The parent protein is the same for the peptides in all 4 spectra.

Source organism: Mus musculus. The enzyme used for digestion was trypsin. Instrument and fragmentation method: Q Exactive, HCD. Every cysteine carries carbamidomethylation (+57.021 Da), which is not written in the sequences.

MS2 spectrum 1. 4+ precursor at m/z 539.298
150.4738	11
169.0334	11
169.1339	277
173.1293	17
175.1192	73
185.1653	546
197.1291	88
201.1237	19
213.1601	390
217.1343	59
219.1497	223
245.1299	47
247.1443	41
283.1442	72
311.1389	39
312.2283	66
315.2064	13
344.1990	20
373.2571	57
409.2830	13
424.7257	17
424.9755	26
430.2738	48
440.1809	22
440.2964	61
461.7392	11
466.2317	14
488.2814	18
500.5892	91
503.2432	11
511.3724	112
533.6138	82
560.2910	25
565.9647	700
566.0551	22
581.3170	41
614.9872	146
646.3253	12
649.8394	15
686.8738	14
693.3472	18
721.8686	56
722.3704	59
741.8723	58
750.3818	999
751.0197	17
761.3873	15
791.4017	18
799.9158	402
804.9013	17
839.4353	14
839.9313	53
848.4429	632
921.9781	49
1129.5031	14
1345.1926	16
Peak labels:
m/z 175.1192: y(1)+ +R
m/z 373.2571: y(3)+ +VV
m/z 488.2814: y(4)+ +D
m/z 581.3170: y(9)++
m/z 649.8394: y(10)++ +H
m/z 721.8686: y(12)++ +GS
m/z 750.3818: y(13)++ +G
m/z 500.5892: y(13)+++
m/z 799.9158: y(14)++ +V
m/z 533.6138: y(14)+++
m/z 848.4429: y(15)++ +P
m/z 565.9647: y(15)+++
m/z 921.9781: y(16)++ +F
m/z 614.9872: y(16)+++
m/z 213.1601: b(2)+ +VL
m/z 312.2283: b(3)+ +V
m/z 741.8723: y(13)-NH3++
m/z 791.4017: y(14)-NH3++
m/z 839.4353: y(15)-H2O++
m/z 839.9313: y(15)-NH3++
m/z 185.1653: a(2)+
m/z 169.1339: int. PV-CO
m/z 173.1293: int. LS-CO
m/z 197.1291: int. PV
m/z 201.1237: int. LS
m/z 217.1343: int. FP-CO
m/z 219.1497: int. VF-CO
m/z 245.1299: int. FP
m/z 247.1443: int. VF
m/z 344.1990: int. VFP
m/z 722.3704: y(12)++ iso1
Rank 1: VLVFPVGGSHWLSMRDVVR (prob. 99%)

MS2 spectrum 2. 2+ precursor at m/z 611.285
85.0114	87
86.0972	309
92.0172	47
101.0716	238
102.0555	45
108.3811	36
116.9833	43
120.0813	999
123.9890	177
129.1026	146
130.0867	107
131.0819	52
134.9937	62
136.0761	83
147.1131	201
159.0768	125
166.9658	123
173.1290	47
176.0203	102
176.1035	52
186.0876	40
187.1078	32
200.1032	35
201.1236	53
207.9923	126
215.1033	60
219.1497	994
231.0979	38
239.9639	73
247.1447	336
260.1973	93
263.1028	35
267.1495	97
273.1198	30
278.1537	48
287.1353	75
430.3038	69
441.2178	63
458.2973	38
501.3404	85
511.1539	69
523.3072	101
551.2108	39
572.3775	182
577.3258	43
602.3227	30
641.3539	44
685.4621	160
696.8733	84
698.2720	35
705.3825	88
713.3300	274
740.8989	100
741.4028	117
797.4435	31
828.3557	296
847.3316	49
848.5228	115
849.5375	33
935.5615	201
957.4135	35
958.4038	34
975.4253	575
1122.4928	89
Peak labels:
m/z 147.1131: y(1)+ +K
m/z 278.1537: y(2)+ +M
m/z 441.2178: y(3)+ +Y
m/z 713.3300: y(6)+ +TGN
m/z 828.3557: y(7)+ +D
m/z 975.4253: y(8)+ +F
m/z 1122.4928: y(9)+ +F
m/z 247.1447: b(2)+ +VF
m/z 129.1026: y(1)-H2O+
m/z 130.0867: y(1)-NH3+
m/z 957.4135: y(8)-H2O+
m/z 958.4038: y(8)-NH3+
m/z 219.1497: a(2)+
m/z 263.1028: int. FD
m/z 273.1198: int. TGN
m/z 120.0813: imm. F
m/z 136.0761: imm. Y
Rank 1: VFFDTGNYMK (prob. 99%)
Probable co-eluting peptide: TGQSYLAAGLLK (2+), giving b(2)+ 159.0768, y(2)+ 260.1973, b(3)+ 287.1353, y(4)+ 430.3038, y(5)+ 501.3404, y(6)+ 572.3775, y(7)+ 685.4621, y(8)+ 848.5228, y(9)+ 935.5615

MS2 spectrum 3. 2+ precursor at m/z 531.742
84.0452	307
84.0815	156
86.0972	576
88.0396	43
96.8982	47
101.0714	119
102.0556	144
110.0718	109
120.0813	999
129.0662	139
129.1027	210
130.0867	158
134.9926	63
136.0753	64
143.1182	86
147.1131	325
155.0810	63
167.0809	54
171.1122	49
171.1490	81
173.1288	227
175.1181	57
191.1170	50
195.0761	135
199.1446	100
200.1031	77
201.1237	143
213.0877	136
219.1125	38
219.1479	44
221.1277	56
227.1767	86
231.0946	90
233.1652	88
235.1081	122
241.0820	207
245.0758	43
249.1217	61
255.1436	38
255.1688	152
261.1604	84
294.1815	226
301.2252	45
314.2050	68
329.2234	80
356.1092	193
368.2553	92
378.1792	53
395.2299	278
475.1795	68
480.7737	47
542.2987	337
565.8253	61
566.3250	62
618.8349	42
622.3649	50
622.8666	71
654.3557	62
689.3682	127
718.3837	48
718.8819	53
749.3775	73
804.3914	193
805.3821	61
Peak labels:
m/z 147.1131: y(1)+ +K
m/z 294.1815: y(2)+ +F
m/z 395.2299: y(3)+ +T
m/z 542.2987: y(4)+ +F
m/z 689.3682: y(5)+ +F
m/z 804.3914: y(6)+ +D
m/z 129.1027: y(1)-H2O+
m/z 130.0867: y(1)-NH3+
m/z 241.0820: b(2)-H2O+
m/z 356.1092: b(3)-H2O+
m/z 102.0556: a(1)+
m/z 84.0452: imm. E-H2O
m/z 84.0815: imm. K-NH3
m/z 88.0396: imm. D
m/z 120.0813: imm. F
Rank 1: EEDFFTFK (prob. 99%)

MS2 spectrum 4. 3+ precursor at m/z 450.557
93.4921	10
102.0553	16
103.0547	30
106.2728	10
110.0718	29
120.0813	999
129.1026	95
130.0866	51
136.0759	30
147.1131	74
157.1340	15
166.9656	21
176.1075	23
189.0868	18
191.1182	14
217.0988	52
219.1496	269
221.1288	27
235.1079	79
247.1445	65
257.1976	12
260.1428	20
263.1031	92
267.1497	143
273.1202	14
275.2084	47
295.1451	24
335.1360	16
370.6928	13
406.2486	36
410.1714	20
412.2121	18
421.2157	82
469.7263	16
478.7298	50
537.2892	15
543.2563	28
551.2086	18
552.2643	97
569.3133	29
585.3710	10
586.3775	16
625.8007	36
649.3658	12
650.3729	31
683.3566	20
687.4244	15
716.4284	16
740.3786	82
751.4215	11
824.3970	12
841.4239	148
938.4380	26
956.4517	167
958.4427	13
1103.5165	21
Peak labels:
m/z 147.1131: y(1)+ +K
m/z 275.2084: y(2)+ +K
m/z 406.2486: y(3)+ +M
m/z 569.3133: y(4)+ +Y
m/z 683.3566: y(5)+ +N
m/z 740.3786: y(6)+ +G
m/z 370.6928: y(6)++
m/z 841.4239: y(7)+ +T
m/z 421.2157: y(7)++
m/z 956.4517: y(8)+ +D
m/z 478.7298: y(8)++
m/z 1103.5165: y(9)+ +F
m/z 552.2643: y(9)++
m/z 625.8007: y(10)++ +F
m/z 247.1445: b(2)+ +VF
m/z 129.1026: y(1)-H2O+
m/z 130.0866: y(1)-NH3+
m/z 257.1976: y(2)-H2O+
m/z 824.3970: y(7)-NH3+
m/z 412.2121: y(7)-H2O++
m/z 938.4380: y(8)-H2O+
m/z 469.7263: y(8)-H2O++
m/z 543.2563: y(9)-H2O++
m/z 219.1496: a(2)+
m/z 235.1079: int. FD-CO
m/z 260.1428: int. MK
m/z 263.1031: int. FD
m/z 267.1497: int. FF-CO
m/z 273.1202: int. TGN
m/z 295.1451: int. FF
m/z 335.1360: int. GNY
m/z 410.1714: int. FFD
m/z 120.0813: imm. F
m/z 136.0759: imm. Y
Rank 1: VFFDTGNYMKK (prob. 99%)

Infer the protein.
UDP-glucuronosyltransferase (Ugt1a5, B2RT14).

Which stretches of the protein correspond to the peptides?
VLVFPVGGSHWLSMRDVVR (27-45), EEDFFTFK (67-74), VFFDTGNYMK (94-103), VFFDTGNYMKK (94-104).

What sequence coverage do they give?
The covered part amounts to 38 of 529 residues (7%).